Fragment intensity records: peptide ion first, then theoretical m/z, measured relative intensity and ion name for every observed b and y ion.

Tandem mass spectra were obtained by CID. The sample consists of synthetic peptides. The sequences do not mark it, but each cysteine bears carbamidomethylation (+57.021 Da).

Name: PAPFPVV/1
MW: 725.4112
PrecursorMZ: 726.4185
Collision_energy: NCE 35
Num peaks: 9
217.155 40 y2
266.150 20 b3
314.207 310 y3
413.218 230 b4
461.276 30 y4
510.271 40 b5
558.329 999 y5
609.340 280 b6
629.366 50 y6

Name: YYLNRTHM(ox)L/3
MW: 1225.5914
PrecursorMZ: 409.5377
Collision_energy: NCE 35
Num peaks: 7
279.137 30 y2
327.134 130 b2
394.198 80 y6^2+
450.740 999 y7^2+
474.738 40 b7^2+
532.271 370 y8^2+
548.256 60 b8^2+

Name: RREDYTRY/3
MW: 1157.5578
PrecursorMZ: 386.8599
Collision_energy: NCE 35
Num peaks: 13
157.108 20 b2^2+
182.081 30 y1
221.630 60 b3^2+
279.143 999 b4^2+
313.210 30 b2
338.182 30 y2
359.164 10 y5^2+
360.675 50 b5^2+
411.199 10 b6^2+
439.230 120 y3
489.249 60 b7^2+
602.293 310 y4
717.320 10 y5

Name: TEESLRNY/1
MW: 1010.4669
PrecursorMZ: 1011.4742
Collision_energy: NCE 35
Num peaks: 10
360.140 10 b3
447.172 20 b4
452.225 40 y3
560.256 30 b5
565.309 70 y4
652.341 619 y5
716.357 390 b6
781.384 999 y6
830.400 270 b7
910.427 40 y7

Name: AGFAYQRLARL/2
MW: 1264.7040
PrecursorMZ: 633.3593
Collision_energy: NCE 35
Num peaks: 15
276.134 230 b3
347.171 154 b4
359.240 154 y3
460.277 154 y7^2+
472.324 230 y4
489.761 77 b9^2+
495.796 154 y8^2+
510.235 230 b5
567.812 999 b10^2+
569.330 230 y9^2+
597.841 230 y10^2+
794.394 230 b7
907.478 154 b8
919.547 77 y7
978.516 384 b9

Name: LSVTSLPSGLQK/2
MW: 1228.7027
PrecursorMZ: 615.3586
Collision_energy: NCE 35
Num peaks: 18
201.123 20 b2
401.239 60 b4
445.277 50 y4
465.766 20 y9^2+
488.271 30 b5
515.301 110 y10^2+
532.309 20 y5
558.817 30 y11^2+
601.356 170 b6
629.362 999 y6
742.446 200 y7
785.440 20 b8
829.478 260 y8
930.525 260 y9
955.546 20 b10
1029.594 50 y10
1083.604 30 b11
1116.626 10 y11

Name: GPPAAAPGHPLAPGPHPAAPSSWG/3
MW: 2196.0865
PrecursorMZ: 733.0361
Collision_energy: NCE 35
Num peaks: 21
262.119 10 y2
323.171 30 b4
394.208 50 b5
465.246 80 b6
519.280 20 b12^2+
533.235 30 y5
580.778 20 y12^2+
713.373 10 b16^2+
721.365 40 y15^2+
756.379 20 b9
797.418 10 b18^2+
832.936 90 b19^2+
866.931 360 y18^2+
902.450 310 y19^2+
924.979 60 b21^2+
937.968 230 y20^2+
968.495 320 b22^2+
973.487 140 y21^2+
1022.013 999 y22^2+
1037.553 10 b12
1160.548 20 y12

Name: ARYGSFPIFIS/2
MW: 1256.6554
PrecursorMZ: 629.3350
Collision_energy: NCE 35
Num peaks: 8
219.134 20 y2
366.202 20 y3
446.737 10 b8^2+
520.272 280 b9^2+
576.814 999 b10^2+
682.331 70 b6
892.468 80 b8
1039.536 130 b9

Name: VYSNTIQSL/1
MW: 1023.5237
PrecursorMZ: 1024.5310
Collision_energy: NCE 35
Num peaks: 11
347.193 107 y3
460.277 67 y4
464.214 53 b4
561.324 226 y5
565.262 200 b5
675.367 93 y6
678.346 999 b6
762.399 306 y7
806.404 679 b7
893.436 559 b8
925.463 27 y8

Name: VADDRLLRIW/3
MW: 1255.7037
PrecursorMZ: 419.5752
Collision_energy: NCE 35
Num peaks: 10
171.113 100 b2
205.097 20 y1
286.140 30 b3
401.167 30 b4
428.779 40 y6^2+
486.293 140 y7^2+
526.814 30 b9^2+
543.806 999 y8^2+
579.325 819 y9^2+
587.366 10 y4

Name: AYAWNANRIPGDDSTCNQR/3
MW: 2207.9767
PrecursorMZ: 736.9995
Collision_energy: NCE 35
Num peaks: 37
235.108 40 b2
303.178 10 y2
306.145 60 b3
417.220 30 y3
440.683 10 y7^2+
474.228 390 b8^2+
492.224 60 b4
498.196 10 y8^2+
530.770 350 b9^2+
575.233 999 y10^2+
577.251 90 y4
579.296 80 b10^2+
606.267 50 b5
607.807 40 b11^2+
631.775 150 y11^2+
665.320 70 b12^2+
677.304 60 b6
678.299 90 y5
709.826 110 y12^2+
722.834 80 b13^2+
765.331 120 y6
766.847 330 y13^2+
791.347 20 b7
802.366 130 y14^2+
816.874 50 b15^2+
859.387 420 y15^2+
880.358 90 y7
896.889 30 b16^2+
947.448 170 b8
952.427 410 y16^2+
953.910 80 b17^2+
987.945 390 y17^2+
995.385 30 y8
1017.940 10 b18^2+
1052.406 60 y9
1060.532 669 b9
1149.459 749 y10

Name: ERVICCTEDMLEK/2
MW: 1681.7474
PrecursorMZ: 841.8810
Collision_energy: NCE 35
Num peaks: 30
276.155 71 y2
286.151 14 b2
389.239 114 y3
433.202 14 y7^2+
498.303 86 b4
520.280 500 y4
524.731 14 b8^2+
582.245 157 b9^2+
593.233 14 y9^2+
635.307 185 y5
647.765 71 b10^2+
658.334 71 b5
699.309 29 y11^2+
704.307 29 b11^2+
764.349 43 y6
768.828 71 b12^2+
777.360 885 y12^2+
818.365 86 b6
865.397 43 y7
919.412 57 b7
1025.428 71 y8
1048.455 243 b8
1163.482 999 b9
1185.458 114 y9
1294.522 385 b10
1298.542 43 y10
1397.611 57 y11
1407.607 471 b11
1536.649 457 b12
1553.712 29 y12

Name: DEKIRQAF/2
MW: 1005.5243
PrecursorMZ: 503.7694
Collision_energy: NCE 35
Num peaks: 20
166.086 180 y1
237.123 120 y2
243.632 10 b4^2+
245.077 110 b2
261.145 20 y4^2+
317.687 10 y5^2+
321.682 60 b5^2+
365.182 30 y3
373.172 290 b3
381.735 450 y6^2+
385.711 50 b6^2+
421.230 509 b7^2+
446.256 709 y7^2+
486.256 999 b4
521.283 280 y4
634.367 330 y5
642.357 70 b5
762.462 90 y6
770.416 50 b6
841.453 130 b7

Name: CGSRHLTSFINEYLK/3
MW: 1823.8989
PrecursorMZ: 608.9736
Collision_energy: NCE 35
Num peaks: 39
212.134 21 y3^2+
218.059 64 b2
231.100 21 b4^2+
260.197 85 y2
276.655 42 y4^2+
299.629 149 b5^2+
305.091 21 b3
333.676 85 y5^2+
356.171 701 b6^2+
390.219 64 y6^2+
406.695 957 b7^2+
423.260 319 y3
450.211 340 b8^2+
461.193 149 b4
463.753 85 y7^2+
507.269 64 y8^2+
523.745 468 b9^2+
552.303 319 y4
557.793 213 y9^2+
580.287 765 b10^2+
598.251 999 b5
614.335 21 y10^2+
637.309 213 b11^2+
666.346 744 y5
682.864 42 y11^2+
701.830 595 b12^2+
711.336 298 b6
760.915 234 y12^2+
779.430 786 y6
783.362 595 b13^2+
804.431 213 y13^2+
812.383 149 b7
832.941 170 y14^2+
839.904 510 b14^2+
899.415 85 b8
926.498 510 y7
1013.530 850 y8
1046.484 64 b9
1114.578 489 y9